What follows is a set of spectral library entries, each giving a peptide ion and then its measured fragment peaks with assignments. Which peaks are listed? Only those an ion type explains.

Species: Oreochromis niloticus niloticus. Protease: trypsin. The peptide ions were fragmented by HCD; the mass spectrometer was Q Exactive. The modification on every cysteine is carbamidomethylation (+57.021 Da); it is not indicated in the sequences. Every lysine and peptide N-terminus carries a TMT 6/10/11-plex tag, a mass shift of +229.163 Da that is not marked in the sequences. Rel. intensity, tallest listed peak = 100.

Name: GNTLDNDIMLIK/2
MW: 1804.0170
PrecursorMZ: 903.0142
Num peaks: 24
104.053 5 Imm-M
230.170 100 whole tag
287.191 6 b1
376.275 73 y1
401.234 11 b2
474.288 10 a3
489.359 26 y2
502.282 17 b3
587.373 7 a4
602.444 17 y3
615.367 11 b4
730.392 33 b5
733.485 10 y4
844.435 8 b6
846.564 12 y5
894.007 9 precursor-H2O++
959.463 41 b7
1072.542 15 b8
1075.638 10 y7
1190.665 6 y8
1203.585 15 b9
1316.666 11 b10
1429.753 5 b11
1430.750 5 b11 iso1
Certainty: near certain, 99%

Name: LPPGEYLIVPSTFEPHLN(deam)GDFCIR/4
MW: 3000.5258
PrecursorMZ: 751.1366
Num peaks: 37
102.055 11 Imm-E
110.071 30 Imm-H
120.081 52 Imm-F
133.043 5 Imm-C(cam)
136.076 100 Imm-Y
157.097 6 int(PS-CO)
167.081 9 int(PS-H2O)
175.119 15 y1
185.092 7 int(PS)
197.128 4 int(VP)
207.124 4 int(PH-CO)
221.128 6 int(TF-CO)
227.102 7 int(EP)
230.170 43 whole tag
235.118 17 int(PH)
249.123 4 int(TF)
268.129 12 int(PST-H2O)
277.118 4 int(FE)
286.140 8 int(PST)
315.259 5 a1
343.254 20 b1
381.176 7 int(PPGE)
544.240 9 int(PPGEY)
562.251 7 int(PSTFE)
594.383 4 b4
595.301 14 y4
615.290 8 y10++
657.325 5 int(PPGEYL)
723.424 43 b5
767.350 17 y6
858.495 4 a6
882.377 19 y7
886.487 41 b6
895.912 9 y15++
995.460 9 y8
999.570 17 b7
1229.572 23 y10
Certainty: near certain, 99%